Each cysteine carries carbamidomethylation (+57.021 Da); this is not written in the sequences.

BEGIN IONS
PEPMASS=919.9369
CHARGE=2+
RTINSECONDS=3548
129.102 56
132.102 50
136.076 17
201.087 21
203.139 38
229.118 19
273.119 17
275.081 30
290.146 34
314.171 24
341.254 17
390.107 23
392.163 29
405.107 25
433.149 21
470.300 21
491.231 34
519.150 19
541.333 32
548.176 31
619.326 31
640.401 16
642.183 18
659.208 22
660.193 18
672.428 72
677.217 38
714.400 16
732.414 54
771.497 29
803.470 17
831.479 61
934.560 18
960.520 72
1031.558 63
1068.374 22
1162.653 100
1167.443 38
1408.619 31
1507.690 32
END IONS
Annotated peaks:
132.102  y1 +L
203.139  y2 +A
672.428  y6
771.497  y7 +V
934.560  y8 +Y
1162.653  y10 +PM
273.119  b3 +ASN
433.149  b4 +C
548.176  b5 +D
677.217  b6 +E
1068.374  b9 +PMY
1167.443  b10 +V
1408.619  b12 +KL
1507.690  b13 +V
314.171  y3-H2O
659.208  b6-H2O
660.193  b6-NH3
201.087  internal-EA
229.118  internal-VE
275.081  internal-NC
341.254  internal-VKL
390.107  internal-NCD
392.163  internal-PMY
405.107  internal-CDE
470.300  internal-KLVE
491.231  internal-PMYV
519.150  internal-NCDE
619.326  internal-PMYVK
732.414  internal-PMYVKL
136.076  Imm-Y
Proposed sequence: ASNCDEPMYVKLVEAL
Conf.: 99%
Competing matches: none close
Chemical formula: C79H127N19O27S2; Mass error: +0.1 ppm; Bonds covered: 11 of 15; Protein match: Small ribosomal subunit protein eS12 (RPS12, P25398); Neutral mass: 1837.859 Da; Order not fixed by the main ion series: A1-N3, P7-M8, K11-L12

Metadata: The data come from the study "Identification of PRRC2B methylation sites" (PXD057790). Sampled organism(s): Homo sapiens. Recorded for this sample: strain: HEK 293T; extract: chymotrypsin digest. Enzymatic digestion was performed using chymotrypsin. Measured on Q Exactive (HCD).